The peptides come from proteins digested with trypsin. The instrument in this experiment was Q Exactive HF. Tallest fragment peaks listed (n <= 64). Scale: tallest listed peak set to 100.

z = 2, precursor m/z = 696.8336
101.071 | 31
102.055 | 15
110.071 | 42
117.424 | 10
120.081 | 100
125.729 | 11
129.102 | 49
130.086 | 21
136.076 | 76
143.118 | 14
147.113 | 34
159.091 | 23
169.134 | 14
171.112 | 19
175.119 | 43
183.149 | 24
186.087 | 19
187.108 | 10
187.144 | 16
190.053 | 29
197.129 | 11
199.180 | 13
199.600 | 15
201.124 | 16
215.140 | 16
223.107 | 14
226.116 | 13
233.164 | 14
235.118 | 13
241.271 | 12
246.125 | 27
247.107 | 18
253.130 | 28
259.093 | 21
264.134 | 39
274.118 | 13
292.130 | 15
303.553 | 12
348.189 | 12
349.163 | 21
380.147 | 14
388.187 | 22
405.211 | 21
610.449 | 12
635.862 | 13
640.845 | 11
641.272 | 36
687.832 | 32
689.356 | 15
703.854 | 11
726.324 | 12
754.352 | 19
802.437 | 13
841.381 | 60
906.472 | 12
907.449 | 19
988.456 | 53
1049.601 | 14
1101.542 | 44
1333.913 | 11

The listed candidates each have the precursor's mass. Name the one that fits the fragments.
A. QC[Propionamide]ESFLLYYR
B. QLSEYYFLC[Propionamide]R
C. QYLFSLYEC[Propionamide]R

QYLFSLYEC[Propionamide]R, listed as C. For the b and y ions, the match counts are 1 for A, 2 for B and 9 for C.

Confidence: 99%
Explained peaks:
  101.071 a1
  102.055 imm. E
  120.081 imm. F
  136.076 imm. Y
  175.119 y1
  201.124 internal SL
  264.134 a2
  274.118 b2-H2O
  292.130 b2
  348.189 internal LFS
  349.163 y2
  388.187 b3-NH3
  405.211 b3
  641.272 y4
  687.832 prec-H2O 2+
  754.352 y5
  841.381 y6
  988.456 y7
  1101.542 y8